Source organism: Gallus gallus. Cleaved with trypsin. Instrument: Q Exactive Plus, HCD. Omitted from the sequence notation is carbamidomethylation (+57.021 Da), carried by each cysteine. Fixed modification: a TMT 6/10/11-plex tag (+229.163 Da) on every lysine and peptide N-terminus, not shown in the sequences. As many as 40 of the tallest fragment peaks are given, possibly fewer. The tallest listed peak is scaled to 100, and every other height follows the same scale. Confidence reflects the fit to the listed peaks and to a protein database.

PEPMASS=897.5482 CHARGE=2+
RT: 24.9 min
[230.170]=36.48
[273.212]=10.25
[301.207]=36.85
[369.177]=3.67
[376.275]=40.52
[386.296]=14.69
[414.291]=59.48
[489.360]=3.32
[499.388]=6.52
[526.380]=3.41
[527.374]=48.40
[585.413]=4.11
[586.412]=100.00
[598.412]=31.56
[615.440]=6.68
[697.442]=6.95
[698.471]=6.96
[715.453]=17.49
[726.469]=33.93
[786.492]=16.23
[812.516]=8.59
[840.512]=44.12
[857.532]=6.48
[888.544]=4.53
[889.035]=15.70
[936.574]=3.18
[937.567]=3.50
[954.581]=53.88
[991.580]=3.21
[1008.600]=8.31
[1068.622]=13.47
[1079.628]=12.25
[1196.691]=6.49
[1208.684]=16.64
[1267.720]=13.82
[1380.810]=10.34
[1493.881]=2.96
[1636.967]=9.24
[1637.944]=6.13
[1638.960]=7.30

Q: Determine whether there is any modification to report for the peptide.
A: No, none to report.

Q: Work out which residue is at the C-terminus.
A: K (lysine).

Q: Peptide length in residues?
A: It contains 13 residues.

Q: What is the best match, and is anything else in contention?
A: AIIAQNPAAEPLK, probability 0.99

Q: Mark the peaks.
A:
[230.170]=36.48 intact tag
[273.212]=10.25 a1
[301.207]=36.85 b1
[369.177]=3.67 PAAE internal
[376.275]=40.52 y1
[386.296]=14.69 a2
[414.291]=59.48 b2
[489.360]=3.32 y2
[499.388]=6.52 ?
[526.380]=3.41 ?
[527.374]=48.40 b3
[585.413]=4.11 ?
[586.412]=100.00 y3
[598.412]=31.56 b4
[615.440]=6.68 ?
[697.442]=6.95 y4-H2O
[698.471]=6.96 a5
[715.453]=17.49 y4
[726.469]=33.93 b5
[786.492]=16.23 y5
[812.516]=8.59 a6
[840.512]=44.12 b6
[857.532]=6.48 y6
[888.544]=4.53 p-H2O++
[889.035]=15.70 p-NH3++
[936.574]=3.18 y7-H2O
[937.567]=3.50 b7
[954.581]=53.88 y7
[991.580]=3.21 b8-NH3
[1008.600]=8.31 b8
[1068.622]=13.47 y8
[1079.628]=12.25 b9
[1196.691]=6.49 y9
[1208.684]=16.64 b10
[1267.720]=13.82 y10
[1380.810]=10.34 y11
[1493.881]=2.96 y12
[1636.967]=9.24 ?
[1637.944]=6.13 ?
[1638.960]=7.30 ?

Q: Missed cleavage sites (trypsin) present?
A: Zero missed sites.

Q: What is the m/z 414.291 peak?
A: Peak m/z 414.291 -> b2: the first 2 residues (AI), charge 1+.

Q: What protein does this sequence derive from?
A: Laminin subunit beta-1 (LAMB1, A0A8V0Y380), residues 1231 to 1243.

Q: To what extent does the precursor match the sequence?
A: The deviation from the calculated m/z of 897.5481 is +0.1 ppm.